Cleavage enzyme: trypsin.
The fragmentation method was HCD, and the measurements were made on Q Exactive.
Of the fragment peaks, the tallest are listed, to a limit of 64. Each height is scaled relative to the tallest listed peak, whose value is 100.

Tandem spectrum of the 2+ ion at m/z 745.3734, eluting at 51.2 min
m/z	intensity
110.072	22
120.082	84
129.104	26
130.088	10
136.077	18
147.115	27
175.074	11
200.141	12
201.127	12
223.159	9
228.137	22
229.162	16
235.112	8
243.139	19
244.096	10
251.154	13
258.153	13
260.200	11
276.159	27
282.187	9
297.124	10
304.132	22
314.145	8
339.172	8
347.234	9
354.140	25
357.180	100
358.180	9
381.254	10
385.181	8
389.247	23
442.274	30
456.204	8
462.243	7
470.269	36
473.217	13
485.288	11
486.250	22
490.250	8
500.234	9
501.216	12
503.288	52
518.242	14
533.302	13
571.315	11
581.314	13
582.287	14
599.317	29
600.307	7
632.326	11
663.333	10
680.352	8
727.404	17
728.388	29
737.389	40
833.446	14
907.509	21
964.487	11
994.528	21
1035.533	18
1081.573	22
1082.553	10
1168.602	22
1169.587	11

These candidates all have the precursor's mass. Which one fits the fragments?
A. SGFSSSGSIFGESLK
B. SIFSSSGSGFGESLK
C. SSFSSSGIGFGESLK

C, peptide SSFSSSGIGFGESLK. b and y ions that find a matching peak: 5 for A, 7 for B and 9 for C.

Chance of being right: 99%
Interpreted peaks: 120.082 -> immonium F, 129.104 -> y1-H2O+, 130.088 -> y1-NH3+, 147.115 -> y1+, 175.074 -> b2+, 228.137 -> internal GIG, 260.200 -> y2+, 304.132 -> b3-H2O+, 347.234 -> y3+, 533.302 -> y5+, 663.333 -> y6-NH3+, 737.389 -> y7+, 833.446 -> y8-NH3+, 907.509 -> y9+, 994.528 -> y10+, 1081.573 -> y11+, 1168.602 -> y12+